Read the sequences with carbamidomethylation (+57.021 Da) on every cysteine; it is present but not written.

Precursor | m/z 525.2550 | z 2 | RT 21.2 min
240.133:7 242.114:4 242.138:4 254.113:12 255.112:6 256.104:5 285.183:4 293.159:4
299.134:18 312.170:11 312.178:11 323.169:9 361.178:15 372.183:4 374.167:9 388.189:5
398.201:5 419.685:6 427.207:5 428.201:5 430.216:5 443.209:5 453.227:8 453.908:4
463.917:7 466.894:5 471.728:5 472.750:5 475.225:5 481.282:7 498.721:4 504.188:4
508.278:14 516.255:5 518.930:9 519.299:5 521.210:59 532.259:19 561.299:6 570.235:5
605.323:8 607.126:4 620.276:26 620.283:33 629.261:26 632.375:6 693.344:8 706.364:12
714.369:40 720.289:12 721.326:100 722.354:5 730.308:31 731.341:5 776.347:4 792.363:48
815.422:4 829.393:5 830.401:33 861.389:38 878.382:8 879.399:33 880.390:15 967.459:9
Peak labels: 361.18 -> y3+ +DAR, 521.21 -> y4+ +C, 620.28 -> y5+ +V, 721.33 -> y6+ +T, 792.36 -> y7+ +A, 879.40 -> y8+ +S, 504.19 -> y4-NH3+, 861.39 -> y8-H2O+, 240.13 -> b3-H2O+, 516.26 -> parent-H2O++
Interpretation: GLSATVCDAR
Probability: 99%
Other possibilities: nothing close
Modifications: only the fixed ones; Formula: C41H72N14O16S; Share of listed intensity explained: 40%; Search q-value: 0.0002; Organism: Caulobacter vibrioides; Order taken from the database: G1-L2, D8-R10

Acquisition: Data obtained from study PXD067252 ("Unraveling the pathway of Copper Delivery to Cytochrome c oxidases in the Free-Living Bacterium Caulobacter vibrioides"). This sample is of Caulobacter vibrioides NA1000 origin. The sample: strain: NA1000; material: whole cells. Proteolytic enzyme: trypsin. The instrument used was timsTOF Pro.